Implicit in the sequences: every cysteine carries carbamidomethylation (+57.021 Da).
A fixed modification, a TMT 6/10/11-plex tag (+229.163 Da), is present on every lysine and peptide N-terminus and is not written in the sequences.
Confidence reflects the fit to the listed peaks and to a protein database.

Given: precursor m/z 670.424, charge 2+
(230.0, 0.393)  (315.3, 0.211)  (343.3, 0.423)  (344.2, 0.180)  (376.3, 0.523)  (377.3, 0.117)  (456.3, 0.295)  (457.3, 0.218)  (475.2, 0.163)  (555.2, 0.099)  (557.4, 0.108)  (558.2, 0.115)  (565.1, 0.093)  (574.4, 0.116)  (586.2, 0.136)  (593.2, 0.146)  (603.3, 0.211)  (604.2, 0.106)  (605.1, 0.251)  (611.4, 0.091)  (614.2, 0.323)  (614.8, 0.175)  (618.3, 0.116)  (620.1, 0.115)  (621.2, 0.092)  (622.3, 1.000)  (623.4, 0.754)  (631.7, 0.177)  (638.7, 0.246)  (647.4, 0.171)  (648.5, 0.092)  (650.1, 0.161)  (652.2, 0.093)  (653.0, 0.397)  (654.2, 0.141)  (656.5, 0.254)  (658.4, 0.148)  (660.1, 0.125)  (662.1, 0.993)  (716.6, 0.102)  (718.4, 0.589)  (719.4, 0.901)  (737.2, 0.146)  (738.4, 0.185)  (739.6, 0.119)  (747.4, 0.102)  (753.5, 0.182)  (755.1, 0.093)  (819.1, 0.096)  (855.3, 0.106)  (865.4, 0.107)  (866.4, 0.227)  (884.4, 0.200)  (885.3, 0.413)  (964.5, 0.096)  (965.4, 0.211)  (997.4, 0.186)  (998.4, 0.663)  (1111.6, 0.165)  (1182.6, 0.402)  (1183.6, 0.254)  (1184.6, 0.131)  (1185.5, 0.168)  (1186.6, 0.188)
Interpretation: ILDFFVK (65%) or ILFDFVK (25%)
Labelled peaks for the first candidate: y1 (376.3), y2 (475.2), y3 (622.3), y5 (884.4), y6 (997.4), b1 (343.3), b2 (456.3), b4 (718.4), b5 (865.4), b6 (964.5), y1 13C (377.3)

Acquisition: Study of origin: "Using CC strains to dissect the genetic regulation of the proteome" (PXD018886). The sample comes from Mus musculus. Sample details: material: liver; strain: Collaborative Cross inbred strains (mixed); mixed: 10 Collaborative Cross mice of both sexes plus pooled reference channel. The peptides come from proteins digested with trypsin. Spectra were recorded on Orbitrap Fusion Lumos using CID fragmentation. MS2 resolution: low (0.5 m/z tolerance).